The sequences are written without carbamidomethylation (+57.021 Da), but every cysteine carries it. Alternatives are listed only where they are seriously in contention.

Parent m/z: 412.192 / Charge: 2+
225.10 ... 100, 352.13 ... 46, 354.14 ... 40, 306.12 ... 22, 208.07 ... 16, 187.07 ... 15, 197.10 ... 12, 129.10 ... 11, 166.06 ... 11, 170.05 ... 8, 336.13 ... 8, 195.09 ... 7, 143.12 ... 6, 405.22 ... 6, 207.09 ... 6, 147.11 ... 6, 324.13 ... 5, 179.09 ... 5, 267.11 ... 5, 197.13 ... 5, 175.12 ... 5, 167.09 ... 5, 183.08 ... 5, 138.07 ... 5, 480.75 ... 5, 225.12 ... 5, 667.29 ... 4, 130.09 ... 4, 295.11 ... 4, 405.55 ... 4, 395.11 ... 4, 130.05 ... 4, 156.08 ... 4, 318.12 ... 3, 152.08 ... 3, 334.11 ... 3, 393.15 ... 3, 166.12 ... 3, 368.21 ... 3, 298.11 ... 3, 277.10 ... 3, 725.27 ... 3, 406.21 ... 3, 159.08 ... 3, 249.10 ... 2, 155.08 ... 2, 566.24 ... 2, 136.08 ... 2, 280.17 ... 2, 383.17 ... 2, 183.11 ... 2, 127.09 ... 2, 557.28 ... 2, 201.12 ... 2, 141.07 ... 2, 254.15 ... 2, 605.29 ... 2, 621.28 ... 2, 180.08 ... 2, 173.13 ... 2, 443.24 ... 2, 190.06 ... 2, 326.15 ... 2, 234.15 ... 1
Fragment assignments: 175.12 [y1], 406.21 [y4], 566.24 [y5], 667.29 [y6], 195.09 [y4-NH3++], 129.10 [a2]
Best candidate: GVTCSGSR
Certainty: 90%
Modifications: only the fixed ones
Chemical formula: C30H54N12O13S
Theoretical neutral mass: 822.3654 Da
Intensity explained: 7%
Cleavages seen: 4 of 7
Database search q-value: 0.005
Neutral mass: 822.369 Da

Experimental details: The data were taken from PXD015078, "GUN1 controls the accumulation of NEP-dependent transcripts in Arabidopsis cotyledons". Species: Arabidopsis thaliana. Protein cleavage by trypsin. Instrument: Q Exactive.